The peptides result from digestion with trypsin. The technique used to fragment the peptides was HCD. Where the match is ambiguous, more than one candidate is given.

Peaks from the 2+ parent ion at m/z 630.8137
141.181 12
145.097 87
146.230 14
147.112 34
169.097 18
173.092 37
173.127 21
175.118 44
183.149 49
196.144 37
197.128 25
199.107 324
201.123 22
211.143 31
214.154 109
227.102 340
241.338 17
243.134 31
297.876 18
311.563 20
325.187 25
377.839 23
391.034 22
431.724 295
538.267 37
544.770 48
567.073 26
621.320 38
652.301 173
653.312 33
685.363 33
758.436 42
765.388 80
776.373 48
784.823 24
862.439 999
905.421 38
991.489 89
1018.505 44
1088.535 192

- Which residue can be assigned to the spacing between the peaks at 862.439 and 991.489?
  A difference of 129.050 is observed; it matches glutamate (E), residue mass 129.043.

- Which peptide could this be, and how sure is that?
  TAPEPLNAYER
Posterior probability: 99%

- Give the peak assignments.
  175.118: y1, 652.301: y5, 765.388: y6, 862.439: y7, 431.724: y7++, 991.489: y8, 1088.535: y9, 544.770: y9++, 173.092: b2, 145.097: a2, 169.097: int(AP), 183.149: int(PL-CO), 199.107: int(PE-CO), 211.143: int(PL), 227.102: int(PE), 325.187: int(PLN)

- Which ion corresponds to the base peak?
  mz=862.439; ion=y7; description=the last 7 residues (PLNAYER), charge 1+

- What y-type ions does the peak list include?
  y1, y5, y6, y7, y8 and y9.